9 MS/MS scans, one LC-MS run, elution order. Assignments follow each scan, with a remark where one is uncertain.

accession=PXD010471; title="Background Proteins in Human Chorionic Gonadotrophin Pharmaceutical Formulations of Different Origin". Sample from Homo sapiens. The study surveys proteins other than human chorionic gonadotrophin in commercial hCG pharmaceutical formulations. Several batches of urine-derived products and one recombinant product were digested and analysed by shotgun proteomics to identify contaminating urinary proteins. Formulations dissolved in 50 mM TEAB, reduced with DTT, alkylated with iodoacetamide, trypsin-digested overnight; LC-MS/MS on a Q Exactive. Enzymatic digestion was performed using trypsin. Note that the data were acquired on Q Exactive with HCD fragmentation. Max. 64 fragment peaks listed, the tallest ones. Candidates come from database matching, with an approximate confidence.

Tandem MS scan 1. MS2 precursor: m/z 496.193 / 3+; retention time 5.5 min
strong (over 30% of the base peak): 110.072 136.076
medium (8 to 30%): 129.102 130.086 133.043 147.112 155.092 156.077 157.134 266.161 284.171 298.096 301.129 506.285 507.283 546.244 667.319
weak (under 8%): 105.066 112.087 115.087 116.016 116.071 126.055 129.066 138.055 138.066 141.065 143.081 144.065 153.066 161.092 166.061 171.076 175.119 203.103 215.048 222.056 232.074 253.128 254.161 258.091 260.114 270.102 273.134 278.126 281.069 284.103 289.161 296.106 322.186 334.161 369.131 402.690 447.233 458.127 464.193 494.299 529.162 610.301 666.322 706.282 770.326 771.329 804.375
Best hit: AC[Carbamidomethyl]HC[Carbamidomethyl]STC[Carbamidomethyl]YYHK - 99%
Formula: C61H87N19O19S3
Monoisotopic mass: 1485.5588 Da
Stretches of unproven order: A1-C2, S5-T6
Fragment assignments:
* 110.072 = Imm-H
* 129.102 = y1-H2O
* 130.086 = y1-NH3
* 133.043 = Imm-C(cam)
* 136.076 = Imm-Y
* 147.112 = y1
* 232.074 = b2
* 266.161 = y2-H2O
* 284.171 = y2
* 369.131 = b3
* 447.233 = y3
* 458.127 = int(C[Carbamidomethyl]HC[Carbamidomethyl])
* 464.193 = int(YYH)
* 529.162 = b4
* 610.301 = y4
* 770.326 = y5

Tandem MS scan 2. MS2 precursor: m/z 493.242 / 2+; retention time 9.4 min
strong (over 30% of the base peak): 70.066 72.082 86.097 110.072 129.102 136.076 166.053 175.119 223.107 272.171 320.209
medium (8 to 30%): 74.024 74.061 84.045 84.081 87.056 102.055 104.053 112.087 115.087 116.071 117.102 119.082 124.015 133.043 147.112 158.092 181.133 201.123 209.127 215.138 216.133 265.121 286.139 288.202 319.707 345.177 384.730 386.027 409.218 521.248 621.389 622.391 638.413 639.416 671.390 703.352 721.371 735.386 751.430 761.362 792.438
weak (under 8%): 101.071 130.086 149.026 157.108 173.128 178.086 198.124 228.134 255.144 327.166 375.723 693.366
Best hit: SYNRVTVM[Oxidation] - 55% / anything else - 45%
Fragment assignments:
* 72.082 = Imm-V
* 74.061 = Imm-T
* 87.056 = Imm-N
* 102.055 = y1-CH4SO
* 104.053 = Imm-M
* 112.087 = Imm-R-NH3
* 136.076 = Imm-Y
* 166.053 = y1
* 201.123 = y2-CH4SO
* 223.107 = a2
* 265.121 = y2
* 521.248 = b4
* 671.390 = y6-CH4SO
* 693.366 = a6
* 703.352 = b6-H2O
* 721.371 = b6
* 735.386 = y6

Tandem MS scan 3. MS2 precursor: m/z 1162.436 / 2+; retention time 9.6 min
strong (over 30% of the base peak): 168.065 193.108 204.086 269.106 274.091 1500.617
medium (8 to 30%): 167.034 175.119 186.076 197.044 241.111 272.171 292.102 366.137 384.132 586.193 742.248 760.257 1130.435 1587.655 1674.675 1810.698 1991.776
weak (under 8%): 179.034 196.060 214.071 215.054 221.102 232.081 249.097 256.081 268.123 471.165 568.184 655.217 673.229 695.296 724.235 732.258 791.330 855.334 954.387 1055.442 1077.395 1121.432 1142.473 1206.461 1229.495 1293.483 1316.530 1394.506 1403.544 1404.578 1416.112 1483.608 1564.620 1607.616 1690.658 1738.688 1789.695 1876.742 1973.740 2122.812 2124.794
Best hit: HMDSDSSPSSSSTYC[Carbamidomethyl]NQM[Oxidation]MR - 55% / HMDSDSSPSSSSTYC[Carbamidomethyl]NQMM[Oxidation]R - 45%
Fragment assignments, assuming the first:
* 175.119 = y1
* 241.111 = a2
* 269.106 = b2
* 384.132 = b3
* 471.165 = b4
* 568.184 = b5-H2O
* 586.193 = b5
* 655.217 = b6-H2O
* 673.229 = b6
* 695.296 = y5
* 732.258 = a7
* 742.248 = b7-H2O
* 760.257 = b7
* 791.330 = y6-CH4SO
* 855.334 = y6
* 954.387 = y7-CH4SO
* 1055.442 = y8-CH4SO
* 1130.435 = parent-CH4SO++
* 1142.473 = y9-CH4SO
* 1206.461 = y9
* 1229.495 = y10-CH4SO
* 1293.483 = y10
* 1316.530 = y11-CH4SO
* 1500.617 = y13-CH4SO
* 1564.620 = y13
* 1587.655 = y14-CH4SO
* 1674.675 = y15-CH4SO
* 1738.688 = y15
* 1876.742 = y17-CH4SO
* 1991.776 = y18-CH4SO
* 2122.812 = y19-CH4SO

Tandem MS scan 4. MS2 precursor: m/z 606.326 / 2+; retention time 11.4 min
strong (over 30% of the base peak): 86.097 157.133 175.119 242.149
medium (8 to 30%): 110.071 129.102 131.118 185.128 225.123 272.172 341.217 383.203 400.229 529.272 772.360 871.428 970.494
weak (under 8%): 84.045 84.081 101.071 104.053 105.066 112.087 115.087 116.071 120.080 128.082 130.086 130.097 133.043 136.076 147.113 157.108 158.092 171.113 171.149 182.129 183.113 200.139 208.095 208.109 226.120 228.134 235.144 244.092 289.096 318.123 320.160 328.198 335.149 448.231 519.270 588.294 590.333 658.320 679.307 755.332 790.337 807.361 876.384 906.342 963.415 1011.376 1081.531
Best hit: IQVVNEEPQR - 99%
Formula: C51H86N16O18
Monoisotopic mass: 1210.6306 Da
Stretches of unproven order: I1-Q2, P8-Q9
Fragment assignments:
* 84.045 = Imm-E-H2O
* 86.097 = Imm-L/I
* 101.071 = Imm-Q
* 112.087 = Imm-R-NH3
* 157.108 = y1-H2O
* 158.092 = y1-NH3
* 175.119 = y1
* 200.139 = int(QV-CO)
* 225.123 = b2-NH3
* 226.120 = int(PQ)
* 228.134 = int(QV)
* 242.149 = b2
* 244.092 = int(NE)
* 341.217 = b3
* 383.203 = y3-NH3
* 400.229 = y3
* 529.272 = y4
* 658.320 = y5
* 755.332 = y6-NH3
* 772.360 = y6
* 871.428 = y7
* 970.494 = y8
* 1081.531 = y9-NH3

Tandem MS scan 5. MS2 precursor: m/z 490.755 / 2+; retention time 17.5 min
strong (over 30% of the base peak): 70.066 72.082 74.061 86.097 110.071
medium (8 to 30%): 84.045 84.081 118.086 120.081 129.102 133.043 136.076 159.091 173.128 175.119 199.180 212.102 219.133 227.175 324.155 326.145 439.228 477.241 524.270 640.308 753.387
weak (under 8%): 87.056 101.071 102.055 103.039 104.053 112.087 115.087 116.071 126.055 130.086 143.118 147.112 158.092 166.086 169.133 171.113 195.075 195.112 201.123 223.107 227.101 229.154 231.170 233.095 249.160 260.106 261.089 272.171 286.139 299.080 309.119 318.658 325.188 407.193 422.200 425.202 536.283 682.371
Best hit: NPNLPPETV - 99%
Formula: C43H69N11O15
Monoisotopic mass: 979.4975 Da
Stretches of unproven order: N1-P2, P6-E7
Fragment assignments:
* 70.066 = Imm-P
* 72.082 = Imm-V
* 74.061 = Imm-T
* 84.045 = Imm-E-H2O
* 86.097 = Imm-L/I
* 87.056 = a1
* 102.055 = Imm-E
* 118.086 = y1
* 195.075 = b2-NH3
* 195.112 = int(PP)
* 201.123 = y2-H2O
* 212.102 = b2
* 219.133 = y2
* 227.101 = int(PE)
* 309.119 = b3-NH3
* 324.155 = int(PPE)
* 325.188 = int(PNL)
* 326.145 = b3
* 422.200 = b4-NH3
* 425.202 = int(PPET)
* 439.228 = b4
* 524.270 = y5-H2O
* 536.283 = b5

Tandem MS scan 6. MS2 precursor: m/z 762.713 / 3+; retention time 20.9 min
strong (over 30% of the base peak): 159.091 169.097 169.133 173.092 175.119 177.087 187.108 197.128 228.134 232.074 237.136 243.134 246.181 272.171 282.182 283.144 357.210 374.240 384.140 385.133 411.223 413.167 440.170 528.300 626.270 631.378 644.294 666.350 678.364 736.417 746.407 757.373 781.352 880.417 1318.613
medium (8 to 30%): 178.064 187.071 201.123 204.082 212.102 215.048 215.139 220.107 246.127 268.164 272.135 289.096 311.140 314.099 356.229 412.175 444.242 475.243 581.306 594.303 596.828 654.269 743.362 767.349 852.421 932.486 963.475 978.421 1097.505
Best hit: VHKEDDGVPVIC[Carbamidomethyl]QVEHPAVTG - 90%
Formula: C98H156N28O33S
Monoisotopic mass: 2285.1110 Da
Stretches of unproven order: V1-H2, K3-G7, P9-I11, C12-E15, P17-V19, T20-G21
Fragment assignments:
* 177.087 = y2
* 237.136 = b2
* 444.242 = y5
* 581.306 = y6
* 781.352 = b7
* 852.421 = a8
* 880.417 = b8
* 1097.505 = y10

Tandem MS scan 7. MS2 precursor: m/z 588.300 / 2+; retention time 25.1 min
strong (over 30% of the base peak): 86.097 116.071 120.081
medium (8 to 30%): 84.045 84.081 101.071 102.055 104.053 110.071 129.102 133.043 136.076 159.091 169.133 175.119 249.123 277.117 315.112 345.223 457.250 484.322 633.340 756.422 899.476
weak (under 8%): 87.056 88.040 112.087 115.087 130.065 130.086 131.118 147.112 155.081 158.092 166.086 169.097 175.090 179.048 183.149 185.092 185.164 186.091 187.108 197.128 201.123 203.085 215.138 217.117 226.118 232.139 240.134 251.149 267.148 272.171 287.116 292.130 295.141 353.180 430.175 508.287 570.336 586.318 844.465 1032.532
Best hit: FESIRLPGC[Carbamidomethyl]P - 45% / anything else - 55%
Fragment assignments:
* 84.045 = Imm-E-H2O
* 86.097 = Imm-L/I
* 102.055 = Imm-E
* 112.087 = Imm-R-NH3
* 116.071 = y1
* 120.081 = Imm-F
* 133.043 = Imm-C(cam)
* 249.123 = a2
* 277.117 = b2
* 315.112 = y3-H2O
* 430.175 = y4
* 633.340 = b5
* 899.476 = y8

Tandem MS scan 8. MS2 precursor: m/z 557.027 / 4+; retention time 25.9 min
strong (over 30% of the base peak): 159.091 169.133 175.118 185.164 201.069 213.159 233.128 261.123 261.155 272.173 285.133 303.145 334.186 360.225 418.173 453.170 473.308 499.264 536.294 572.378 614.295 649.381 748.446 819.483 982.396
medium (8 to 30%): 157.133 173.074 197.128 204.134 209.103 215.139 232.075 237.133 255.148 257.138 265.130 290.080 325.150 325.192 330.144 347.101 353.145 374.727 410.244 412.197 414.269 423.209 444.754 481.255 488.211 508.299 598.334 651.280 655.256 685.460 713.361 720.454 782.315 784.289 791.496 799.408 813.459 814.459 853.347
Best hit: ERHIIVAC[Carbamidomethyl]EGSPYVPVHFD - 90%
Formula: C100H149N27O29S
Monoisotopic mass: 2224.0735 Da
Stretches of unproven order: E1-H3, C8-Y13, P15-V16, H17-D19
Fragment assignments:
* 325.192 = b5++
* 334.186 = int(PVH)
* 347.101 = int(C[Carbamidomethyl]EG)
* 374.727 = b6++
* 410.244 = b7++
* 418.173 = y3
* 423.209 = b3
* 481.255 = b8-H2O++
* 508.299 = a4
* 536.294 = b4
* 614.295 = y5
* 649.381 = b5
* 713.361 = y6
* 720.454 = a6
* 748.446 = b6
* 819.483 = b7

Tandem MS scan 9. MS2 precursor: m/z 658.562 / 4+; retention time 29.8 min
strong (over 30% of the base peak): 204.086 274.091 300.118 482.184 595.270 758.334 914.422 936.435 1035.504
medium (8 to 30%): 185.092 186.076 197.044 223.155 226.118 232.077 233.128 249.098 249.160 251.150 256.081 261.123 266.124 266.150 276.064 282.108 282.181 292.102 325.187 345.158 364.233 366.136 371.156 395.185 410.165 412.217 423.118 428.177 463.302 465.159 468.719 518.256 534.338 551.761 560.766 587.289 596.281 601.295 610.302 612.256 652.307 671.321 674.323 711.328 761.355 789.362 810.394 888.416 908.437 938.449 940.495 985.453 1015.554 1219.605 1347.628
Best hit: HQGSELHFPSVQPSDAGVYICTCR - 99%
Formula: C113H171N33O36S2
Monoisotopic mass: 2630.2006 Da
Stretches of unproven order: H1-Q2, G3-L6, P9-S10, P13-D15, G17-V18, C21-R24
Fragment assignments:
* 249.098 = b2-NH3
* 266.124 = b2
* 282.108 = int(PSD-H2O)
* 300.118 = int(PSD)
* 325.187 = int(VQP)
* 371.156 = y6-NH3++
* 395.185 = b7++
* 412.217 = int(PSVQ)
* 428.177 = int(QPSD)
* 465.159 = y4-NH3
* 468.719 = b8++
* 482.184 = y4
* 551.761 = b10-H2O++
* 560.766 = b10++
* 595.270 = y5
* 601.295 = b11-H2O++
* 610.302 = b11++
* 652.307 = b6
* 674.323 = b12++
* 758.334 = y6
* 789.362 = b7
* 908.437 = a8
* 914.422 = y8
* 936.435 = b8
* 985.453 = y9
* 1219.605 = b11
* 1347.628 = b12